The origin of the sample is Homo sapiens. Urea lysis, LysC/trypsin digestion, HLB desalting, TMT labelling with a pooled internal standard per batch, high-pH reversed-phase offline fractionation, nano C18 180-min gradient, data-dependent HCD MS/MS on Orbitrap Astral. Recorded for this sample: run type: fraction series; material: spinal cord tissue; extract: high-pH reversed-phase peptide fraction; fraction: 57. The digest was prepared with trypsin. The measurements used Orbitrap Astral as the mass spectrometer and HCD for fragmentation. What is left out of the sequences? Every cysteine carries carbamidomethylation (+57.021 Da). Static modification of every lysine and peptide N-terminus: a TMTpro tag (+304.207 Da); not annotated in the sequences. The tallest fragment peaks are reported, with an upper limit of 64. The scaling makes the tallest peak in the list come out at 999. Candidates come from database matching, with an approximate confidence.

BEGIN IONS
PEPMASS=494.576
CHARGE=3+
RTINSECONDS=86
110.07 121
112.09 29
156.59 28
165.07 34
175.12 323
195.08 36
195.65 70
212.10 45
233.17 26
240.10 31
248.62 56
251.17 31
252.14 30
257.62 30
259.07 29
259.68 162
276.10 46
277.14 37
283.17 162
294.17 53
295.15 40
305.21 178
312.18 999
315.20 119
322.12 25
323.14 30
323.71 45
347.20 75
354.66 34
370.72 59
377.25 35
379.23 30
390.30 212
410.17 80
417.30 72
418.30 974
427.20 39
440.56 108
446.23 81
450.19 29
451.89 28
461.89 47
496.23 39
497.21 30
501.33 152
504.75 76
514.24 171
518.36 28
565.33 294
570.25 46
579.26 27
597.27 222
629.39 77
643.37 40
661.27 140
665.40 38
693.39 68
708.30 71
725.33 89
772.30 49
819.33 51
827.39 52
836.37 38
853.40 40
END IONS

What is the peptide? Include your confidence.
IM[+15.9949]QQM[+15.9949]SDHR (0.99)

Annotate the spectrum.
immonium H = 110.07 | immonium R-NH3 = 112.09 | y2(2+) = 156.59 | y1 = 175.12 | y4-H2O(2+) = 248.62 | y4(2+) = 257.62 | internal M[+15.9949]Q = 276.10 | y2-H2O = 294.17 | y2-NH3 = 295.15 | intact tag = 305.21 | y2 = 312.18 | a1 = 390.30 | b1 = 418.30 | y3 = 427.20 | y7-H2O(2+) = 450.19 | y4-H2O = 496.23 | y4-NH3 = 497.21 | b2-CH4SO = 501.33 | y4 = 514.24 | b2 = 565.33 | y5-CH4SO = 597.27 | b3-CH4SO = 629.39 | y5 = 661.27 | a3 = 665.40 | b3 = 693.39 | y6-CH4SO = 725.33 | y6-NH3 = 772.30

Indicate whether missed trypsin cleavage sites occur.
Missed cleavages: none.

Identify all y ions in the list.
y1, y2, y3, y4 and y5.

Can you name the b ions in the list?
b1, b2 and b3.